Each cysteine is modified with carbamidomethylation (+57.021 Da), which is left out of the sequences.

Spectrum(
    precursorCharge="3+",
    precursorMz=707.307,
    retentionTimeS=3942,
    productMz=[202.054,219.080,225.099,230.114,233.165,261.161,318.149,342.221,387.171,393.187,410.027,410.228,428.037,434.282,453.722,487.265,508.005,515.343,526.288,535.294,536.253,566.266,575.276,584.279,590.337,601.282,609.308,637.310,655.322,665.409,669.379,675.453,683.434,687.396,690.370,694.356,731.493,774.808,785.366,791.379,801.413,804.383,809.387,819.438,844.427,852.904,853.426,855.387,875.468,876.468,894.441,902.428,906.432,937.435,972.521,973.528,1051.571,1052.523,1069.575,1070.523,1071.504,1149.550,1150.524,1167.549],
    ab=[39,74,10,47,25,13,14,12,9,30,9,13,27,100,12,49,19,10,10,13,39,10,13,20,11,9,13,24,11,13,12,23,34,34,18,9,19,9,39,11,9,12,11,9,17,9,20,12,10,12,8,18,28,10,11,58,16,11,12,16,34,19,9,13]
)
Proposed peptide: AM(+15.99)VSPFHS(+79.97)PPSTPSS(+79.97)PGVR(+6.02) (0.70); AM(+15.99)VS(+79.97)PFHSPPSTPSS(+79.97)PGVR(+6.02) (0.25)
Same sequence; the site is what is uncertain.
Protein's organism: Homo sapiens
Matched peaks (first sequence): b2 (219.080); b3 (318.149); b4-H2O (387.171); y7²⁺ (393.187); y4 (434.282); y11-H3PO4²⁺ (535.294); y11-H2O²⁺ (575.276); y11²⁺ (584.279); y6-H3PO4 (590.337); y5 (601.282); y7-H3PO4 (687.396); y7 (785.366); y15-H3PO4²⁺ (809.387); y16-H3PO4²⁺ (852.904); b8-H3PO4 (855.387); y9-H3PO4 (875.468); y17-H3PO4²⁺ (902.428); y10-H3PO4 (972.521); y11-H3PO4 (1069.575); y11-H2O (1149.550); y11-NH3 (1150.524); y11 (1167.549)

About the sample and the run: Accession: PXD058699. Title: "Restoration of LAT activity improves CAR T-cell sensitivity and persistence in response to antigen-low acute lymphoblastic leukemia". Biological source: Homo sapiens. The sample: strain: Jurkat (CD22BBz CAR clone) co-incubated with NALM6; material: cells; time: 15 min co-incubation; extract: phosphopeptides (TiO2 and Fe-NTA enrichment); fraction: high pH fraction 11. Proteins were proteolysed with trypsin. Peptides were fragmented with HCD and the spectra were recorded on Q Exactive HF-X.